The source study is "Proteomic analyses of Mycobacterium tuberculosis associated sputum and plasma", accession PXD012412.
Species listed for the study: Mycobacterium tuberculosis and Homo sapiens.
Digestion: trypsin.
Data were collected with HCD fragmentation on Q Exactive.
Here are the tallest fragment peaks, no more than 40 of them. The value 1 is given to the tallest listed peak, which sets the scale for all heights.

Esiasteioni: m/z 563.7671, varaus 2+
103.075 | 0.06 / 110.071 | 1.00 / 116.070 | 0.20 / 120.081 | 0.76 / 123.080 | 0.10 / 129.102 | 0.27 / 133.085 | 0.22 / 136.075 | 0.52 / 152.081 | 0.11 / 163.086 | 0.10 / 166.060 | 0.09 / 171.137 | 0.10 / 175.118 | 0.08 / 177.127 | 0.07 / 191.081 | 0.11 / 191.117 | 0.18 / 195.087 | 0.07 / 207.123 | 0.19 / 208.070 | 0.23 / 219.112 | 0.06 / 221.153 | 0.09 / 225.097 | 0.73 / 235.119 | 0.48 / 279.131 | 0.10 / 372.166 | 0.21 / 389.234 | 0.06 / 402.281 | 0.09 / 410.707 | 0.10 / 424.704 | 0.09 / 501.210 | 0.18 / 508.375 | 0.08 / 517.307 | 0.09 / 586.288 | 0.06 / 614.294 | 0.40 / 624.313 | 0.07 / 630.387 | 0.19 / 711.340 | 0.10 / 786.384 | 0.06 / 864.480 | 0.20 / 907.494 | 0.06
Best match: SHFELPHYP
Estimated probability: 99%
Other contenders: none close
Monoisotopic mass: 1125.5243 Da
Precursor error: -4.2 ppm
Share of listed intensity explained: 62%
Backbone bonds with an ion: 7 of 8
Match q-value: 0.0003
Taxon: Homo sapiens
Residues whose order the peaks leave open: S1-H2
Fragment matches:
ion	m/z
imm(H)	110.071
y1	116.070
imm(F)	120.081
imm(Y)	136.075
internal-PH-CO	207.123
b2	225.097
internal-PH	235.119
y2	279.131
b3	372.166
b7++	424.704
b4	501.210
b5	614.294
b6	711.340